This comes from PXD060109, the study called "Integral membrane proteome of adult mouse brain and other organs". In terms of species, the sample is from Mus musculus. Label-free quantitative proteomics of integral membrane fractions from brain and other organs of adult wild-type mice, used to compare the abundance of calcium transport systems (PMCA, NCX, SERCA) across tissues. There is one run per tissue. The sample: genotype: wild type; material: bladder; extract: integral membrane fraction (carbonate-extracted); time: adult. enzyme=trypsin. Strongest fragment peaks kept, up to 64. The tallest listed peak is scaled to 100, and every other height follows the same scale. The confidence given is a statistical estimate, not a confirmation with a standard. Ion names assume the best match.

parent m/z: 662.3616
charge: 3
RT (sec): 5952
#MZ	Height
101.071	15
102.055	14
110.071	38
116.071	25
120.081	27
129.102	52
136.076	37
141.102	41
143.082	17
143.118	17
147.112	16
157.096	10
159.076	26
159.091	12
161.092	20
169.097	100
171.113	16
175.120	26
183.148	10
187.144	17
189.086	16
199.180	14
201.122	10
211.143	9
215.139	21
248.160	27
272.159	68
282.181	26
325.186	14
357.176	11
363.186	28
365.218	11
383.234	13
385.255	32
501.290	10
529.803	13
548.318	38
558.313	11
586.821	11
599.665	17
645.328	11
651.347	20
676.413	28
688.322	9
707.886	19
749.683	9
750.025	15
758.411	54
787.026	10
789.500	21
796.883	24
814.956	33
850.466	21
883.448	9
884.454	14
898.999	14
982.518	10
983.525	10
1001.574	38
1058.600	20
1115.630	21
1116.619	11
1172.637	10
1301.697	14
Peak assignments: 175.120 -> y1, 385.255 -> y3, 548.318 -> y4, 676.413 -> y5, 789.500 -> y6, 1001.574 -> y8, 501.290 -> y8²⁺, 1115.630 -> y9, 558.313 -> y9²⁺, 1301.697 -> y10, 651.347 -> y10²⁺, 707.886 -> y11²⁺, 758.411 -> y12²⁺, 814.956 -> y13²⁺, 850.466 -> y14²⁺, 898.999 -> y15²⁺, 599.665 -> y15³⁺, 189.086 -> b2, 357.176 -> b4, 161.092 -> a2, 282.181 -> internal-PAI, 136.076 -> immonium Y
ID: STPAITLE[Carbamidomethyl]NPDIKYPLR
Certainty: possible, 45%
Not ruled out: STPAITLENPD[Carbamidomethyl]IKYPLR, unlikely, 30%
The peaks do not settle the modification site.
Measured neutral mass: 1984.063 Da